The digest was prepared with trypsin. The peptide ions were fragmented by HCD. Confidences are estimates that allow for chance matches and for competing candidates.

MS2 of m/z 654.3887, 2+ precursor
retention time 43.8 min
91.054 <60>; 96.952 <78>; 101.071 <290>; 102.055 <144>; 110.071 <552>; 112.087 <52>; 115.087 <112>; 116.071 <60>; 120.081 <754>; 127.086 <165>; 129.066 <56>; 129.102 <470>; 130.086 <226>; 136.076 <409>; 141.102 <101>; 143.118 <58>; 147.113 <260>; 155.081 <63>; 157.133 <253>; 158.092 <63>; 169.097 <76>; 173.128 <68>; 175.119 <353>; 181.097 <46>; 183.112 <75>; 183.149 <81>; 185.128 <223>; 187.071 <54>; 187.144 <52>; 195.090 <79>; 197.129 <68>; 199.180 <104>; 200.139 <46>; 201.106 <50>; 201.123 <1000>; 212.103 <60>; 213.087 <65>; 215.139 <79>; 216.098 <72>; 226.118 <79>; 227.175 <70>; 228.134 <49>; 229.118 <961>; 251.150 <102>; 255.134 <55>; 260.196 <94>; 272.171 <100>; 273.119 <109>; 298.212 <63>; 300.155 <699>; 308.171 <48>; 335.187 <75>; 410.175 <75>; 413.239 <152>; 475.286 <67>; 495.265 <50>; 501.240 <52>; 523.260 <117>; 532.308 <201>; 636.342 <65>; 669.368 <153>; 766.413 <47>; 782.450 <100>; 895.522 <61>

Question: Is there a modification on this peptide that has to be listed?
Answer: No modifications to list.

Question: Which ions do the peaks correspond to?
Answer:
147.11: y1
260.20: y2
475.29: y4
532.31: y5
669.37: y6
335.19: y6^2
782.45: y7
229.12: b2
300.16: b3
413.24: b4
129.10: y1-H2O
130.09: y1-NH3
201.12: a2
157.13: int LA-CO
185.13: int LA
199.18: int LI-CO
216.10: int SQ
227.18: int LI
251.15: int LH
273.12: int GSQ
298.21: int LAL
308.17: int LHG
410.18: int HGSQ
101.07: imm. Q
110.07: imm. H

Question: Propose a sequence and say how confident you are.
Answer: DLALILHGSQLK
Assignment confidence: 99%

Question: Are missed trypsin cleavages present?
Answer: No, none.

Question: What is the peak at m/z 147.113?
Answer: The ion y1 gives the peak at m/z 147.113; it corresponds to the last residue (K), charge 1+.